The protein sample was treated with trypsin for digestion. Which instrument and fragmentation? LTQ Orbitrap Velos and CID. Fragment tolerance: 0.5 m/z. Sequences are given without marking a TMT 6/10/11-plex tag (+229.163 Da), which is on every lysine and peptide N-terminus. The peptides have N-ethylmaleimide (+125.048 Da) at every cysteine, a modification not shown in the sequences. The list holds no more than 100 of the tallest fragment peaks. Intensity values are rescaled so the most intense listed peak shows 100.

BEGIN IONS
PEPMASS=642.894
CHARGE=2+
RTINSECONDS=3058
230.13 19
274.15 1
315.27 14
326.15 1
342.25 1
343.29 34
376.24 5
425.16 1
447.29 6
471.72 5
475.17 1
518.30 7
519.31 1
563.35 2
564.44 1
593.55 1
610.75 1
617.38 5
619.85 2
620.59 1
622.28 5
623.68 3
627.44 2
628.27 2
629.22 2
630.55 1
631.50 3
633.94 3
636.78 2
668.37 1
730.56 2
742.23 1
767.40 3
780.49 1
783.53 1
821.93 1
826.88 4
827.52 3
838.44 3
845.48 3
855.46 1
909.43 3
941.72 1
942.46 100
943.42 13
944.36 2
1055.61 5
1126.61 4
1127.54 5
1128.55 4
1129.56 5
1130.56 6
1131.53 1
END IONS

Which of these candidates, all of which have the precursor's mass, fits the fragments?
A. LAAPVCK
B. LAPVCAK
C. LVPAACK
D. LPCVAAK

D

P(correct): 0.99
Fragment matches: 315.27: a1 | 343.29: b1 | 376.24: y1 | 447.29: y2 | 471.72: y6++ | 518.30: y3 | 519.31: y3 M+1 | 617.38: y4 | 633.94: parent-H2O++ | 767.40: b4 | 827.52: y5-H2O | 838.44: b5 | 845.48: y5 | 909.43: b6 | 942.46: y6 | 943.42: y6 M+1